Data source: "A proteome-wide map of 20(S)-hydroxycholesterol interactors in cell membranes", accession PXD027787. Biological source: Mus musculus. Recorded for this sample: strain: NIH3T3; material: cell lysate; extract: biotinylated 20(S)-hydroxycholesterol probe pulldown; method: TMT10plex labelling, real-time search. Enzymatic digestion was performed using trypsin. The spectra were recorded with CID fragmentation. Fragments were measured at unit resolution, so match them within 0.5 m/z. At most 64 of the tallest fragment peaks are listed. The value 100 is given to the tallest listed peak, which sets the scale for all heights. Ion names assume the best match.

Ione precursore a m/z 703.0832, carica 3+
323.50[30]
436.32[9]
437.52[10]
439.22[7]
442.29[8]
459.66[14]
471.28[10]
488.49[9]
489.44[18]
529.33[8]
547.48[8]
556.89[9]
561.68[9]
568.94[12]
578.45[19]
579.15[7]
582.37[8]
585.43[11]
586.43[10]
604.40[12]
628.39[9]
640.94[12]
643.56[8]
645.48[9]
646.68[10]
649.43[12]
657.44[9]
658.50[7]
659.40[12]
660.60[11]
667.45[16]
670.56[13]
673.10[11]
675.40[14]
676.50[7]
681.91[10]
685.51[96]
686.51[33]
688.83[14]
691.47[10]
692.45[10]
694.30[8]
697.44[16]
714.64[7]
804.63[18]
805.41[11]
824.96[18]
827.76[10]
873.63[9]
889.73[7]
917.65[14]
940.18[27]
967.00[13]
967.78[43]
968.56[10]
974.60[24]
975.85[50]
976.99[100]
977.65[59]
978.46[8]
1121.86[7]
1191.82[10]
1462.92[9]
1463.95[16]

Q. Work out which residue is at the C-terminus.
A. Arginine (R).

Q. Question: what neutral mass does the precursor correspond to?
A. Multiplying (m/z − 1.00728) by 3 gives a neutral mass of 2106.228 Da.

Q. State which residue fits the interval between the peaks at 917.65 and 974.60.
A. gap=56.95; residue=glycine (G); residue mass=57.02

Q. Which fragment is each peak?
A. 323.50 (y3^2); 437.52 (y5^2); 442.29 (b2-18); 561.68 (b8^2); 645.48 (y3); 691.47 (b4); 697.44 (precursor-18^3); 804.63 (b5); 824.96 (y12^2); 873.63 (y5); 917.65 (b6); 974.60 (b7); 1121.86 (b8); 1462.92 (b11)

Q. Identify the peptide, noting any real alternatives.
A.
- (tmt)-TEC(cam)ALLGFLLDLK(tmt)R	0.99

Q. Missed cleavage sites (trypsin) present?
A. 1 missed: after K13.

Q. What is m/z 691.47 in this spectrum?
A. m/z 691.47 = b4; the first 4 residues (TECA), charge 1+.

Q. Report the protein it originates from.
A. Plasma membrane calcium-transporting ATPase 1 (Atp2b1, G5E829), residues 545 to 558.

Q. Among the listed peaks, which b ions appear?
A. b4, b5, b6, b7, b8 and b11.